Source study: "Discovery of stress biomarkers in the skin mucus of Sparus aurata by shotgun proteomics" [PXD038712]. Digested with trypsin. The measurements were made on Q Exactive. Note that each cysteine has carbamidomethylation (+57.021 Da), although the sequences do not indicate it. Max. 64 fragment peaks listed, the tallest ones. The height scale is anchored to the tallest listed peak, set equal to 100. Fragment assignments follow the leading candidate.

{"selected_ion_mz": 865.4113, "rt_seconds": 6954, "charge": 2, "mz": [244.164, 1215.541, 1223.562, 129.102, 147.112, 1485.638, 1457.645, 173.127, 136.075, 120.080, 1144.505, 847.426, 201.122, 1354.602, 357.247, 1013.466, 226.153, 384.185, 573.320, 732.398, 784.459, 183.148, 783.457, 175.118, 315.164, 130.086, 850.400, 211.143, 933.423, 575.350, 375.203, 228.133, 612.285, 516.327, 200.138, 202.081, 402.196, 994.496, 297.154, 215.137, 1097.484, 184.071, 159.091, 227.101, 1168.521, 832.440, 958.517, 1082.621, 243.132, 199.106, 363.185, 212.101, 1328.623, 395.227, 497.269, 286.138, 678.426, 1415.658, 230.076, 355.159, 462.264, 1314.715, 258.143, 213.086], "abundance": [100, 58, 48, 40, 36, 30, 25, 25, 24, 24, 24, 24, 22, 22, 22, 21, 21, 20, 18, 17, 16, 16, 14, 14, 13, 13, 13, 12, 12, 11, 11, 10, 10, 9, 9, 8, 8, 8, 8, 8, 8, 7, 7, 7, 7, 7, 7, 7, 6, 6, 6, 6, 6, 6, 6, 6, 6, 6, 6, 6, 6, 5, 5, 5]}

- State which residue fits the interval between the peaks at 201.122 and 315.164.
  The gap amounts to 114.042; the matching residue is asparagine (N) at residue mass 114.043.

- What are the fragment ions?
  136.075: imm. Y
173.127: a2
175.118: y1
201.122: b2
297.154: b3-18
315.164: b3
384.185: b4-18
402.196: b4
462.264: y4
497.269: b5-18
575.350: y5
850.400: y7
1013.466: y8
1144.505: y9
1215.541: y10
1328.623: y11
1415.658: y12

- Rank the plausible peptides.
  SINSIAMYCDLSLSR [fairly high]

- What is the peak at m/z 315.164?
  You are looking at b3 at m/z 315.164, which corresponds to the first 3 residues (SIN), charge 1+.

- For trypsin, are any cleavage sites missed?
  No, none.